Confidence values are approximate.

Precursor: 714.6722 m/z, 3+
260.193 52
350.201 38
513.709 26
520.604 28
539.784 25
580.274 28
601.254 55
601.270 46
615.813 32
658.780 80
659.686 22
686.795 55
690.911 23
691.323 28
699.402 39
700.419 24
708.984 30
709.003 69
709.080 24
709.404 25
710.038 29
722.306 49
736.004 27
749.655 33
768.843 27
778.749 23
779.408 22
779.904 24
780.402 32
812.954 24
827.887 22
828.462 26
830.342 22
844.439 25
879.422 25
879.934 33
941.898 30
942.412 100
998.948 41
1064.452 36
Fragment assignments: 260.193: y2 +IK, 699.402: y7, 350.201: y7++, 539.784: y11++, 879.422: y17++, 722.306: b6, 1064.452: b9 +NLD, 601.254: b10++ +H, 686.795: b12++ +NG, 941.898: b18++, 709.003: precursor-NH3+++
Proposed sequence: [Gln->pyro-Glu]-QIC[Carbamidomethyl]AEHNLDHNGAPIGGDIK (confidence 90%)
Share of listed intensity explained: 34% | Bond coverage: 7 of 19 | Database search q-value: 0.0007 | Taxon: Candidatus Lokiarchaeum | Order not fixed by the main ion series: Q1-C3, A4-H6, N7-D9, N11-G12, P14-D18, I19-K20

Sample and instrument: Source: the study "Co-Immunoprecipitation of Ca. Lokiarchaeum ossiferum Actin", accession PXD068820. Derived from Candidatus Lokiarchaeum ossiferum. Experimental condition: material: formaldehyde-crosslinked cell lysate; treatment: IgG beads (control); extract: immunoprecipitation, on-bead digest. Protease for the digest: trypsin. Instrument of acquisition: timsTOF HT.